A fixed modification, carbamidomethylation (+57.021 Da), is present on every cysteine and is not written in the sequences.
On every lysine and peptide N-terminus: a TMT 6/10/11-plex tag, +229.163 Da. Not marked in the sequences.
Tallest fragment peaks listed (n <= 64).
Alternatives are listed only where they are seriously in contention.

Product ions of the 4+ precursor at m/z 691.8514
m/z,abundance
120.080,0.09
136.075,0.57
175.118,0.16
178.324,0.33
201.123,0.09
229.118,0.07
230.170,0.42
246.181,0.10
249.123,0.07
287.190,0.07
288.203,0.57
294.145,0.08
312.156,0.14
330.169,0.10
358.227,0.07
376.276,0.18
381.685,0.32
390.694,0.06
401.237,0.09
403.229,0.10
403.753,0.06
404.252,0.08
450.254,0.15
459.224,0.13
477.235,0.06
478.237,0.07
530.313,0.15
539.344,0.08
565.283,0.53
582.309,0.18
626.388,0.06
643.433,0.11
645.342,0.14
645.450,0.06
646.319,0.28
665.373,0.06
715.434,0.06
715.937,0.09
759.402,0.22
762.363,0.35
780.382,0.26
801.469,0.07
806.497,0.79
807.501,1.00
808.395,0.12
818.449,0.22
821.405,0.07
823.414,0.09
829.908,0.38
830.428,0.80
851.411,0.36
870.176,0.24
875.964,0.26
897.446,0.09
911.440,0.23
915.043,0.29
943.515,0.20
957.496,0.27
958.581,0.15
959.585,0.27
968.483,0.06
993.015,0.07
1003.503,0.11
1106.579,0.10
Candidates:
* GYDQSAYDGKDYIALNEDLR [0.99]
Formula: C116[13C]8H188N28[15N]2O41; Calculated mass: 2763.3757 Da; Error: +0.3 ppm; Explained intensity: 56%; Bond coverage: 15 of 19; Order taken from the database: Q4-S5, G9-D11, N16-E17
Peak identities:
136.075: Y immonium
175.118: y1
201.123: internal-DL-CO
229.118: internal-DL
230.170: cleaved tag
287.190: b1
288.203: y2
403.229: y3
450.254: b2
530.313: internal-DGK
565.283: b3
645.342: internal-DGKD
646.319: y5
759.402: y6
762.363: b5-H2O
780.382: b5
818.449: y12++
821.405: b11-NH3++
823.414: a6
829.908: b11++
830.428: y7
851.411: b6
875.964: y13++
911.440: b12++
943.515: y8
957.496: y14++
993.015: y15++
1003.503: b14++
1106.579: y9

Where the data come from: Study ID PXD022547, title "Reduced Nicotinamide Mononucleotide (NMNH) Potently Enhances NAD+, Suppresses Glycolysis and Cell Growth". The analysed material came from Homo sapiens. Recorded for this sample: material: cultured cells. The peptides come from proteins digested with trypsin. Data were collected with HCD fragmentation on Orbitrap Fusion Lumos.